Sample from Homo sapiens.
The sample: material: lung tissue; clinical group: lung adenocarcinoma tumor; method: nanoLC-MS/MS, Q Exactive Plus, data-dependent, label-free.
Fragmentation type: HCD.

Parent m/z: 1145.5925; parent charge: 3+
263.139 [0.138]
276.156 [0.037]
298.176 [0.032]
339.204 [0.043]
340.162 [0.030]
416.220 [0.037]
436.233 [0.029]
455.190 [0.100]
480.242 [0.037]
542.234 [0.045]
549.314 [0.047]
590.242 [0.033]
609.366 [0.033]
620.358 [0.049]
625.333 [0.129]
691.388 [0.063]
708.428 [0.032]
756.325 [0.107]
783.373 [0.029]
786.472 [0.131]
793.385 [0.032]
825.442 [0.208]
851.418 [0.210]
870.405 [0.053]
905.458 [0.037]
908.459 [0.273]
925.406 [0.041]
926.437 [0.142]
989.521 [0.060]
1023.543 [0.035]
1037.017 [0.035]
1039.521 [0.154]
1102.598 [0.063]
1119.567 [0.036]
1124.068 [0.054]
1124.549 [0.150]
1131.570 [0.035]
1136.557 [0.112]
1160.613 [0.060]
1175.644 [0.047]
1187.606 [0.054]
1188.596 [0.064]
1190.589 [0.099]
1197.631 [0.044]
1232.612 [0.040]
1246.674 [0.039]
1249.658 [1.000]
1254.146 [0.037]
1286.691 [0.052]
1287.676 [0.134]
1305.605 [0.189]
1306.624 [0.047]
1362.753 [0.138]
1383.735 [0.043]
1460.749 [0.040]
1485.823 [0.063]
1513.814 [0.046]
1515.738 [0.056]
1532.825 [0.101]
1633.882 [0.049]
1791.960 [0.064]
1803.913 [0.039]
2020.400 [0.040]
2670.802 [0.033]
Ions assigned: 542.234 is y4, 756.325 is y6 +DV, 926.437 is y8 +GI, 1039.521 is y9 +L, 1249.658 is y11 +PL, 625.333 is y11++, 1362.753 is y12 +I, 1532.825 is y14 +GL, 1633.882 is y15 +T, 1791.960 is y17 +GT, 436.233 is b4, 549.314 is b5 +I, 620.358 is b6 +A, 691.388 is b7 +A, 851.418 is b8 +C[Carbamidomethyl], 1190.589 is b11 +PNQ, 1305.605 is b12 +D, 1515.738 is b14 +PL, 1037.017 is b20++, 1246.674 is b24-NH3++, 339.204 is int(PLQ), 340.162 is int(PNQ), 455.190 is int(PNQD)
Candidate: GHLQIAAC[Carbamidomethyl]PNQDPLQGTTGLIPLLGIDVWEHA (firm)
Chemical formula: C153H240N42O46S
Monoisotopic mass: 3433.7453 Da
Precursor error: +3.0 ppm
Source protein: Superoxide dismutase [Mn], mitochondrial (SOD2, P04179)
Protein positions: 157-188
Protein's organism: Homo sapiens
Observed mass: 3433.756 Da